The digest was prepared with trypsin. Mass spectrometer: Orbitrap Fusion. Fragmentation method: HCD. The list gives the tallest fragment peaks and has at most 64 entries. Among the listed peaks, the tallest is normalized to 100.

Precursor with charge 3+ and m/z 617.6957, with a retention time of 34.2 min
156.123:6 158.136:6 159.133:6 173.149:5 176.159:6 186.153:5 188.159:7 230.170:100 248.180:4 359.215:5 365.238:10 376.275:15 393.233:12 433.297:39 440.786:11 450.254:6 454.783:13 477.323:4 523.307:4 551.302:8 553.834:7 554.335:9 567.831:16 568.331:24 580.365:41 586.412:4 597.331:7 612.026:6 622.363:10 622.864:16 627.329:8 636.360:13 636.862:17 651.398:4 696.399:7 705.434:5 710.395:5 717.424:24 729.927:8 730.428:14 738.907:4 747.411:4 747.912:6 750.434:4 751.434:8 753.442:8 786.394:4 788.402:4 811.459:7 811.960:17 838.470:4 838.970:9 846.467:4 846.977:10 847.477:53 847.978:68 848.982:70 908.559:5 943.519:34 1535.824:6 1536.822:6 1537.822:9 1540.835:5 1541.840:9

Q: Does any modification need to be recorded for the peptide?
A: Yep: a TMT 6/10/11-plex tag on the N-terminus, a TMT 6/10/11-plex tag on K4 and a TMT 6/10/11-plex tag on K10.

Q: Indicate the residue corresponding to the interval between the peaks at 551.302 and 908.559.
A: A residue mass of 357.258, that of lysine (K) with a TMT 6/10/11-plex tag, matches the observed gap of 357.257.

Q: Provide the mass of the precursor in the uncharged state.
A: Taking the proton mass 1.00728 off the m/z and then multiplying by 3 gives 1850.065 Da.

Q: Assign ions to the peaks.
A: whole tag at 230.170, y3 at 580.365, y2 at 433.297, y6 at 943.519, y4 at 717.424, b7(2+) iso1 at 636.862, b6(2+) at 567.831, y1 at 376.275, b4(2+) at 454.783, b7(2+) at 636.360, b1 at 393.233, a1 at 365.238, b3 at 551.302, y9(2+) at 729.927, b2 at 450.254, y4(2+) at 359.215, b4 at 908.559, y5 at 846.467, a3 at 523.307

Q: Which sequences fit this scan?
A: [TMT6plex]-YGTK[TMT6plex]PEHFGK[TMT6plex]
ID confidence: near certain

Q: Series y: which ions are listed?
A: y1, y2, y3, y4, y5, y6 and y9.

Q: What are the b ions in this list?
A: b1, b2, b3, b4, b6 and b7.

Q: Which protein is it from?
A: Sterol carrier protein 2 (ScpX, Q9VJ43), residues 165 to 174 (shared; other genes: 1).

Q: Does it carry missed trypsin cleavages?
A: No, none.